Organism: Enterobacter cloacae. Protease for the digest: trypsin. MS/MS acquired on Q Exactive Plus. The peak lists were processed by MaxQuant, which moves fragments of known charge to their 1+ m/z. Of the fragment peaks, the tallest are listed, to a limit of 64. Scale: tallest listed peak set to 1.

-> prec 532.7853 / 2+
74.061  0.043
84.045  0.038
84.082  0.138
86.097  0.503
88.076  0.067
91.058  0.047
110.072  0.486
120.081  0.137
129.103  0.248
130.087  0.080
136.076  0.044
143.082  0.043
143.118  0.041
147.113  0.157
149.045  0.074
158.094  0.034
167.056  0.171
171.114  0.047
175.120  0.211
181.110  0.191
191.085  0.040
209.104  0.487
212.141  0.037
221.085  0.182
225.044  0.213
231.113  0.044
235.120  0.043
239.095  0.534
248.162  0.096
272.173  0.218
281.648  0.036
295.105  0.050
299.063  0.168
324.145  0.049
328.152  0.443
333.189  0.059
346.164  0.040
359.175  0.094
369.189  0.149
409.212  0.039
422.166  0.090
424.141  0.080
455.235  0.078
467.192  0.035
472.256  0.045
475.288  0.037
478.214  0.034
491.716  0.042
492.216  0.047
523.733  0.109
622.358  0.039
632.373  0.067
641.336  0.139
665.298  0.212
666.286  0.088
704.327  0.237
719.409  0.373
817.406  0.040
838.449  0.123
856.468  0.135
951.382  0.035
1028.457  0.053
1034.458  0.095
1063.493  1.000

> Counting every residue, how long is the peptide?
It contains 9 residues.

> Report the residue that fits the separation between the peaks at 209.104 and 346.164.
Here the gap is 137.060, a match for histidine (H) with its residue mass of 137.059.

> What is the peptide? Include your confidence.
HAHPFNLTK (prob. 99%)

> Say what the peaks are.
86.097 is Imm-L/I, 209.104 is b2, 110.072 is Imm-H, 328.152 is b3-H2O, 719.409 is y6, 129.103 is y1-H2O, 704.327 is b6, 181.110 is a2, 147.113 is y1, 84.082 is Imm-K-NH3, 120.081 is Imm-F, 856.468 is y7, 838.449 is y7-H2O, 248.162 is y2, 359.175 is internal PFN, 130.087 is y1-NH3, 472.256 is internal PFNL, 235.120 is internal HP, 74.061 is Imm-T, 346.164 is b3, 817.406 is b7, 622.358 is y5, 409.212 is b7²⁺, 475.288 is y4

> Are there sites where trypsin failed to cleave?
It has none.

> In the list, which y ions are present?
y1, y2, y4, y5, y6 and y7.

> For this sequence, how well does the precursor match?
The m/z calculates to 532.7854, so the error is -0.2 ppm.

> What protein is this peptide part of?
Alpha-1,4 glucan phosphorylase (TUM16652_09020, A0ABD0BL96), residues 225 to 233; it is shared, with other genes numbering 9.